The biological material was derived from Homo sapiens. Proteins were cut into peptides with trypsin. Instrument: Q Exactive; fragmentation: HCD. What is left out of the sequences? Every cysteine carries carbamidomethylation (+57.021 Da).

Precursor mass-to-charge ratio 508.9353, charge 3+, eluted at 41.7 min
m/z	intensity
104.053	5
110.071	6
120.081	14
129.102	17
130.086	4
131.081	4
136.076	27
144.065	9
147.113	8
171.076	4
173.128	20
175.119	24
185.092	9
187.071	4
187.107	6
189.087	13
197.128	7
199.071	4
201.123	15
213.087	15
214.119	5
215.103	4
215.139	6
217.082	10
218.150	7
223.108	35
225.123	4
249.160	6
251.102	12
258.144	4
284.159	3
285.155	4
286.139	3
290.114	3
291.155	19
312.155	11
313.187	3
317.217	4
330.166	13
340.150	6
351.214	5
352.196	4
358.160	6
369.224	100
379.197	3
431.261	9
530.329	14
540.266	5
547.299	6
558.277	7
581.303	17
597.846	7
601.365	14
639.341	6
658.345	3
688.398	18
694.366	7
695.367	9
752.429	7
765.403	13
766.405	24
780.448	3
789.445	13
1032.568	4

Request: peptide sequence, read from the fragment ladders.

For the precursor at m/z 508.9353 in charge state 3+, the neutral mass is 1523.784 Da.

y ladder as read from the C-terminus, with water plus a proton (19.018) as the base:
y1 147.113: +128.095 = K
y2 218.150: +71.037 = A
y3 317.217: +99.067 = V
y4 431.261: +114.044 = N
y5 530.329: +99.068 = V
y6 601.365: +71.036 = A
y7 688.398: +87.033 = S
y8 789.445: +101.047 = T
y(n) 1032.568: +243.123 = maybe D + K, or R + S; order not shown
Last y ion to MH+: 492.22 = an unread stretch

The b ladder begins at 1.007 (a proton) and is read from the N-terminus:
b2 217.082: +216.075 = maybe D + T, or E + S; order not shown
b3 330.166: +113.084 = L/I

The complement of y 1032.568 lies 163.06 from b 330.166: Y

Sequence with mass gaps: {216.075}LY{243.123}TSAVNVAK. Mass does not tell L from I, so L stands for either.

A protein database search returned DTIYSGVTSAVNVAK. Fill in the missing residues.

216.075: DT, 216.075 by calculation
243.123: SGV, 243.122 by calculation
Peptide mass: 1523.783 Da (calculated).

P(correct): 99%
Explained peaks: immonium Y at 136.076, y7 at 688.398, y1-H2O at 129.102, y2-NH3 at 201.123, y5 at 530.329, y6 at 601.365, a2 at 189.087, y8 at 789.445, b3 at 330.166, b3-H2O at 312.155, b2 at 217.082, y4 at 431.261, y1 at 147.113, y2 at 218.150, y1-NH3 at 130.086, AVN internal at 285.155, y11 at 1032.568, y3 at 317.217, GVT internal at 258.144, b2-H2O at 199.071, VNV internal at 313.187